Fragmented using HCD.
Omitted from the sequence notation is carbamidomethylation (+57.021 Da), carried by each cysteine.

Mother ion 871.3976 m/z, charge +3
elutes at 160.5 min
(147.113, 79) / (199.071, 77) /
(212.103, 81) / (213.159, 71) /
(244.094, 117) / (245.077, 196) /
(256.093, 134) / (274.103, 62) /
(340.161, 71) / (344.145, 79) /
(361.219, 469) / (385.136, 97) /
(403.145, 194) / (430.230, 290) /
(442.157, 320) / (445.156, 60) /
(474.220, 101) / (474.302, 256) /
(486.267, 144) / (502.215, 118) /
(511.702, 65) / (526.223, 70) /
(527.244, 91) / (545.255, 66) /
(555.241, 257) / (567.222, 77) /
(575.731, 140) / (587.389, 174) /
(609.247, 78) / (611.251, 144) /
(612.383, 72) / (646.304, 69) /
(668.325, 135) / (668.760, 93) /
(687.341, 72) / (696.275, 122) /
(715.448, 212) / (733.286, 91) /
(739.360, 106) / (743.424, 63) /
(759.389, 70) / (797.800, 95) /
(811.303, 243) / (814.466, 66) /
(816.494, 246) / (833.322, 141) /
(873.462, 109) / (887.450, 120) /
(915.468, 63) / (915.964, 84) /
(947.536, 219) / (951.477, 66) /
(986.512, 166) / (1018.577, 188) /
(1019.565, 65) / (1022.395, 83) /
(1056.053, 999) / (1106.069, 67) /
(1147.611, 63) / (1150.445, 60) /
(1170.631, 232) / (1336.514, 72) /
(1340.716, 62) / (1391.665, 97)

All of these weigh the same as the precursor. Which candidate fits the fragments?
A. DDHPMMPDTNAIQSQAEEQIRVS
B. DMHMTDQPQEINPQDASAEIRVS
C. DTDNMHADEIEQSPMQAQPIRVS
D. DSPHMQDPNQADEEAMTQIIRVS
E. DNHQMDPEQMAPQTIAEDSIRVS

Answer: D

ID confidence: almost certain
Fragment assignments:
- 361.219: y3+
- 474.302: y4+
- 587.389: y5+
- 715.448: y6+
- 816.494: y7+
- 947.536: y8+
- 1018.577: y9+
- 1147.611: y10+
- 1391.665: y12+
- 696.275: b6+
- 811.303: b7+
- 1022.395: b9+
- 511.702: b9++
- 1150.445: b10+
- 575.731: b10++
- 611.251: b11++
- 1336.514: b12+
- 668.760: b12++
- 733.286: b13++
- 797.800: b14++
- 833.322: b15++
- 687.341: y12-H2O++
- 567.222: b10-NH3++
- 340.161: internal PNQ
- 445.156: internal ADEE
- 526.223: internal PNQAD
- 609.247: internal PHMQD